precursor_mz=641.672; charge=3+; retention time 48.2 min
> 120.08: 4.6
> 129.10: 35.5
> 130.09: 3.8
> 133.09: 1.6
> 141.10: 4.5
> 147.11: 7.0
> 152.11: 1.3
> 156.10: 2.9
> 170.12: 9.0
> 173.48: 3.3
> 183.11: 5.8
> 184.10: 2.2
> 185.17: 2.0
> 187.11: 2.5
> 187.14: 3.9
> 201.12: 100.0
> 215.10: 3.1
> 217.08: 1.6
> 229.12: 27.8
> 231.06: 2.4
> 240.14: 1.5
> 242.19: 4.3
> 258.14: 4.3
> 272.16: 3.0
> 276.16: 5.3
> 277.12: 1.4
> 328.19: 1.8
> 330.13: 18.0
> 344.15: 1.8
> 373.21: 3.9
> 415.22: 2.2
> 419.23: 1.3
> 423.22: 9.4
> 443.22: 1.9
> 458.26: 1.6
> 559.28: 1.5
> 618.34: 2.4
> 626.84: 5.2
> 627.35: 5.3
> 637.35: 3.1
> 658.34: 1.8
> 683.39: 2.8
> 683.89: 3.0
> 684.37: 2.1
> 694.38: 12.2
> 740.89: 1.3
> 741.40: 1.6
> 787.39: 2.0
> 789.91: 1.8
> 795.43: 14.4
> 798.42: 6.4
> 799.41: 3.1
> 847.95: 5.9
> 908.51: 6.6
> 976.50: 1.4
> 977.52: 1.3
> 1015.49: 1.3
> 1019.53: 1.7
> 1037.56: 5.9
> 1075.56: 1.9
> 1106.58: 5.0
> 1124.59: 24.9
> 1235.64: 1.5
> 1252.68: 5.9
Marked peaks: 201.12 = a2, 129.10 = y1-H2O, 229.12 = b2, 1124.59 = y9, 330.13 = internal VDD, 795.43 = y6, 694.38 = y5, 423.22 = y3, 147.11 = y1, 908.51 = y7, 798.42 = y13++, 1252.68 = y10, 1037.56 = y8, 847.95 = y14++, 276.16 = y2, 627.35 = y10++ iso1, 626.84 = y10++, 1106.58 = y9-H2O, 120.08 = imm F, 242.19 = internal LK, 258.14 = y2-H2O, 373.21 = internal TGK[hydroxyisobutyryl], 130.09 = y1-NH3, 215.10 = internal VD, 799.41 = b7, 637.35 = y4, 272.16 = internal GK[hydroxyisobutyryl], 683.89 = y11++ iso1, 683.39 = y11++, 187.11 = internal VD-CO, 231.06 = internal DD, 415.22 = a4, 443.22 = b4, 328.19 = b3, 344.15 = internal DDL, 789.91 = y13-NH3++, 1019.53 = y8-H2O, 217.08 = internal SE, 458.26 = internal LKSE, 1235.64 = y10-NH3, 277.12 = internal FE, 419.23 = internal GK[hydroxyisobutyryl]F, 740.89 = y12++, 1015.49 = b9
Candidates, best first:
* DLVDDLKSELTGK[hydroxyisobutyryl]FEK | 90%
Mods: hydroxyisobutyrylation on K13
Theoretical neutral mass: 1921.9884 Da
Share of listed intensity explained: 87%
Bond coverage: 14 of 15
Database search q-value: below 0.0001
Protein: Annexin A5 (Anxa5, P48036)
Taxon: Mus musculus
Precursor neutral mass: 1921.994 Da

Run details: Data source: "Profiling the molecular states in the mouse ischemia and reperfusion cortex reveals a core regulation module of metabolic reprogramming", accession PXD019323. Sample origin: Mus musculus. The sample was digested using trypsin. For these measurements the instrument was Q Exactive Plus and fragmentation was done by HCD.